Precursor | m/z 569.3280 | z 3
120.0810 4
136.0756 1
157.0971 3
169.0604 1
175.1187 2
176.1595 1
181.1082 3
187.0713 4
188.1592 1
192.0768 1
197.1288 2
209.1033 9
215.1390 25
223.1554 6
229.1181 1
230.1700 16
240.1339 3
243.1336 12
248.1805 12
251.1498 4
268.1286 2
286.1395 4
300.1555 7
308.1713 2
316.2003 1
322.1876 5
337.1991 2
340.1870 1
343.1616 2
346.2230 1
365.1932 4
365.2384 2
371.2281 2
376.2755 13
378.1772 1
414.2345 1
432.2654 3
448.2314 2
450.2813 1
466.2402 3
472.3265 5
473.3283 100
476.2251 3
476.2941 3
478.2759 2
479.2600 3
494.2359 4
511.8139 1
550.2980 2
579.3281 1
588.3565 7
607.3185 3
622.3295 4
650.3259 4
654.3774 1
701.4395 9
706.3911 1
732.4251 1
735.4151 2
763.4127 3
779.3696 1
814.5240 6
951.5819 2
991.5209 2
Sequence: LEGVEGVAHIIDPK[TMT6plex] (confidence 0.99)
Formula: C74[13C]4H129N18[15N]O23 | Calculated monoisotopic mass: 1704.9613 Da | Precursor error: +0.5 ppm | Share of listed intensity explained: 75% | Cleavages seen: 10 of 13 | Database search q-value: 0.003 | Protein: Cytoplasmic dynein 1 heavy chain 1 (DYNC1H1, Q14204) | Residues: 2244-2257 | Taxon: Homo sapiens | Neutral mass: 1704.962 Da | Residues whose order the peaks leave open: L1-E2, E5-V7
Annotation: int GV 157.0971 | int EG-H2O 169.0604 | int AH-CO 181.1082 | int EG 187.0713 | int AH 209.1033 | a2 215.1390 | int HI-CO 223.1554 | int VE 229.1181 | tag ion 230.1700 | b2 243.1336 | int HI 251.1498 | int EGV-H2O 268.1286 | int EGV 286.1395 | b3 300.1555 | int VAH 308.1713 | int AHI 322.1876 | int GVEG 343.1616 | int GVAH 365.1932 | y1 376.2755 | y2 473.3283 | y6++ 476.2941 | int HIID 479.2600 | y7++ 511.8139 | y3 588.3565 | y10++ 654.3774 | y4 701.4395 | y12++ 732.4251 | y5 814.5240 | y6 951.5819

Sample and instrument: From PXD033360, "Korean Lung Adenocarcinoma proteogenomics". Source species: Homo sapiens. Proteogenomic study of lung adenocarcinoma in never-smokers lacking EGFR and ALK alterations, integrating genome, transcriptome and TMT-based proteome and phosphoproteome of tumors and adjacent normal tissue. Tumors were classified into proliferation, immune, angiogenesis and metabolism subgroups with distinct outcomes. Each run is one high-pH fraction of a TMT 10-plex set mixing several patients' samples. Digestion was done with trypsin. Measured on Q Exactive (HCD).